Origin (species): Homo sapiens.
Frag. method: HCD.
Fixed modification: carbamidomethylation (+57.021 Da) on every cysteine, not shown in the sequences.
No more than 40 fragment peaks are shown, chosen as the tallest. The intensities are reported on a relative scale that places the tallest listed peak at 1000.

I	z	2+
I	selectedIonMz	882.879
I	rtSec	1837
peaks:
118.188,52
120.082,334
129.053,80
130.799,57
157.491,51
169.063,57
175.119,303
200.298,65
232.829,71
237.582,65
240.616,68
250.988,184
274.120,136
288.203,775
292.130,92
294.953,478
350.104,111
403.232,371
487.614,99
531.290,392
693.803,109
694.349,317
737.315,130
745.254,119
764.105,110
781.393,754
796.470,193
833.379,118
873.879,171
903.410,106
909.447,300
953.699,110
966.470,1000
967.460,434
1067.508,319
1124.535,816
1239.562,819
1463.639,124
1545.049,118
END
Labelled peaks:
175.119  y1
288.203  y2
403.232  y3
531.290  y4
694.349  y5
781.393  y6
909.447  y7
966.470  y8
1067.508  y9
1124.535  y10
1239.562  y11
693.803  y12++
737.315  y13++
292.130  b3
274.120  b3-H2O
873.879  prec-H2O++
350.104  int SM(+15.99)D
120.082  Imm-F
Best hit: GSFSM(+15.99)DGTGQSYQDLR - high, 99%
PTMs: oxidation on M5; Explained intensity: 72%; Source protein: LIM/homeobox protein Lhx4 (LHX4, Q969G2); Residues whose order the peaks leave open: G1-F3